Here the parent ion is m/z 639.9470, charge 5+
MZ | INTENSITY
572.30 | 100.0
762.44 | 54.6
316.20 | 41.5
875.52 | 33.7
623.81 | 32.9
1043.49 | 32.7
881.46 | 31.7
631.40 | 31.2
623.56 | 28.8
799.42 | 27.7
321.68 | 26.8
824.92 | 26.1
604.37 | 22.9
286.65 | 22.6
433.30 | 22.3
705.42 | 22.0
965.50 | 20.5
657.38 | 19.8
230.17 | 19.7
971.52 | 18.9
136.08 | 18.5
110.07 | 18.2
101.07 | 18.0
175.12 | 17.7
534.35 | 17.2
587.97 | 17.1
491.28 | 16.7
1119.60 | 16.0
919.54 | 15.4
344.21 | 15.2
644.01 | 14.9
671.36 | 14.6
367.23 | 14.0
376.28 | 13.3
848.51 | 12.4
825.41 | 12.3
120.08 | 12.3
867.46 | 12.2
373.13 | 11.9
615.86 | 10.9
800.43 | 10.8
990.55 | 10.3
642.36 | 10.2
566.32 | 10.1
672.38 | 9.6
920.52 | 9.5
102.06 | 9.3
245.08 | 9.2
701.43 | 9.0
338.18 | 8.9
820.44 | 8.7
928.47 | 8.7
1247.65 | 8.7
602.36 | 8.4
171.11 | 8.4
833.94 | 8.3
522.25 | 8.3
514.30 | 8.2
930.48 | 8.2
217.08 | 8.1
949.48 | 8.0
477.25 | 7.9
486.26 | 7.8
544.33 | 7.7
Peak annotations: 175.12 = y1 +R, 602.36 = y5, 701.43 = y6 +V, 848.51 = y7 +F, 919.54 = y8 +A, 367.23 = b1 +[TMT6plex]-H, 514.30 = b2 +F, 642.36 = b3 +Q, 321.68 = b3^2+, 867.46 = b5-NH3, 101.07 = imm(Q), 102.06 = imm(E), 110.07 = imm(H), 120.08 = imm(F), 230.17 = cleaved tag
Rank 1: [TMT6plex]-HFQLEQDK[TMT6plex]PEEQTAHAFVNVLTR
P(correct): 90%
Next best: none
Mass error: +3.4 ppm
Bonds covered: 8 of 22
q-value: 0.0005
Observed mass: 3194.699 Da

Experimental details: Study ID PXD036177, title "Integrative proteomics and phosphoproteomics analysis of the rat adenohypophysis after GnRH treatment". Species sampled: Rattus norvegicus. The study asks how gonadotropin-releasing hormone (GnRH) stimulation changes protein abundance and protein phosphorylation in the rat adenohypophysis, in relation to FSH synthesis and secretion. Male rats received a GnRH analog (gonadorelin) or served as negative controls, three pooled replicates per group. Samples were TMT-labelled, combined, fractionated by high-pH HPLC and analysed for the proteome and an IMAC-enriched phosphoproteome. The sample: material: adenohypophysis; multiplexed conditions: negative control and GnRH (gonadorelin) treated. For digestion, trypsin was used. Instrument: Q Exactive HF (fragmentation by HCD).